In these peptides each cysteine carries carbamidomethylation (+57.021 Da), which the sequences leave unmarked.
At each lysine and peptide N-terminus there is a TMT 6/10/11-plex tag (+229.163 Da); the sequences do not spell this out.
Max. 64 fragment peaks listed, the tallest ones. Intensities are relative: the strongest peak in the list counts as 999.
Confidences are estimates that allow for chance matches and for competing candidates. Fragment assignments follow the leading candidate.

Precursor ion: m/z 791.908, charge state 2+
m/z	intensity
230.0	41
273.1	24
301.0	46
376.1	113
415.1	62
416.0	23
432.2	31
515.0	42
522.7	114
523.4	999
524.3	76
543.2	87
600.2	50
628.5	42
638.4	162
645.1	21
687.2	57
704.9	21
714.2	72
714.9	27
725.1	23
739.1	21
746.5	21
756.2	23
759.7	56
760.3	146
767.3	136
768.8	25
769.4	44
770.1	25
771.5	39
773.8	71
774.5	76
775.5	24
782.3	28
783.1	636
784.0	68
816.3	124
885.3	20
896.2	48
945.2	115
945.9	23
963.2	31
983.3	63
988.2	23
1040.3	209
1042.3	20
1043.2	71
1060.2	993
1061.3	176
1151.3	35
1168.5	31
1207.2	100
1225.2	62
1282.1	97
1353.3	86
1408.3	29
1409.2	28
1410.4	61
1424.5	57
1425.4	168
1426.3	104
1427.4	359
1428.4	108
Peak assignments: 376.1 y1 +K; 523.4 y2 +F; 638.4 y3 +D; 767.3 y4 +E; 896.2 y5 +E; 983.3 y6 +S; 1040.3 y7 +G; 1168.5 y8 +Q; 301.0 b1 +A; 415.1 b2 +N; 543.2 b3 +Q; 600.2 b4 +G; 687.2 b5 +S; 816.3 b6 +E; 945.2 b7 +E; 1060.2 b8 +D; 1207.2 b9 +F; 1042.3 b8-H2O; 1043.2 b8-NH3; 273.1 a1; 515.0 a3; 783.1 precursor-H2O++; 416.0 b2 isotope; 524.3 y2 isotope; 1061.3 b8 isotope
Interpretation: ANQGSEEDFK
P(correct): 0.99
PTMs: only the fixed ones; Theoretical neutral mass: 1581.8040 Da; Intensity explained: 65%; Bond coverage: 9 of 9; Precursor neutral mass: 1581.801 Da; Order taken from the database: none

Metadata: Origin (species): Mus musculus. Jejunal tissue lysed by bead-beating, trypsin digested, TMT 6-plex labelled, C18 nanoLC 120 min gradient, Orbitrap Fusion Lumos with MS2 and MS3 (SPS) acquisition. Sample conditions: material: jejunal tissue. The proteins had been digested by trypsin. Instrument: Orbitrap Fusion Lumos; fragmentation: CID. Fragment tolerance: 0.5 m/z.